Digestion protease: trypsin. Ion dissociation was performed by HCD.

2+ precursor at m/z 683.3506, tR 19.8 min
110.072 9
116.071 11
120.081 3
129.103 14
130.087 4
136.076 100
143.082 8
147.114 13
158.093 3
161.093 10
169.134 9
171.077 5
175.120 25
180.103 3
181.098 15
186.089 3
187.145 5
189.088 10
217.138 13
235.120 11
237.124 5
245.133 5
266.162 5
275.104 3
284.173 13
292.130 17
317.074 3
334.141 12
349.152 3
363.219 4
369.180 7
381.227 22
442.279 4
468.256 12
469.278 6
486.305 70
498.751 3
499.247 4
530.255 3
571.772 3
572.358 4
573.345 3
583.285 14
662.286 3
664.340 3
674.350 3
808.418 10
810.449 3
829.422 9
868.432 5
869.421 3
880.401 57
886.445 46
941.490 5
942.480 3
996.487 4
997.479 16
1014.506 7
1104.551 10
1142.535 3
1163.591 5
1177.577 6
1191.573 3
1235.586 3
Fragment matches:
175.120 → y1 +R
486.305 → y4 +PTI
245.133 → b2 +IM
880.401 → b7
158.093 → y1-NH3
469.278 → y4-NH3
941.490 → y8-NH3
1104.551 → y9-NH3
1235.586 → y10-NH3
217.138 → a2
674.350 → prec-H2O^2
136.076 → immonium Y
Best match: IMYSNRDPTIR [90%]
Elemental formula: C58H96N18O18S | Calculated monoisotopic mass: 1364.6871 Da | Error: -0.3 ppm | Intensity explained: 43% | Cleavages seen: 3 of 10 | Precursor neutral mass: 1364.687 Da | Residues the ladder does not order: I1-M2, Y3-D7, P8-I10
Probably mixed in: STYQGFVDSPHK [z=2] - y1 147.114, b2 189.088, y2 284.173, y3 381.227, y4 468.256, y5 583.285, y7 829.422, y8 886.445, y9 1014.506